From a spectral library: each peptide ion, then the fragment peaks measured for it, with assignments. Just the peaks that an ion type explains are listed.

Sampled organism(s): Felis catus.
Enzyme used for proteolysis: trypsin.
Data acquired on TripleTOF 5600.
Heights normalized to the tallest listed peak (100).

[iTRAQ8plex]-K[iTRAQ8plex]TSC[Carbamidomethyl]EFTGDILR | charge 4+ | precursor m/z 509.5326
133.043 : 17 <immonium C(cam)>;
158.092 : 11 <y1-NH3+>;
175.120 : 65 <y1+>;
271.176 : 26 <y2-NH3+>;
274.104 : 36 <internal TGD>;
286.138 : 14 <internal GDI>;
288.205 : 18 <y2+>;
401.287 : 73 <y3+>;
463.298 : 12 <b3++>;
516.316 : 20 <y4+>;
573.335 : 100 <y5+>;
674.387 : 76 <y6+>;
737.512 : 59 <b1+>;
820.552 : 11 <b2-H2O+>;
821.447 : 17 <y7+>;
838.555 : 15 <b2+>;
897.601 : 12 <a3+>;
907.580 : 17 <b3-H2O+>;
1085.622 : 12 <b4+>;
1186.664 : 17 <a5+>;
1214.651 : 19 <b5+>
Confidence in the match: 0.99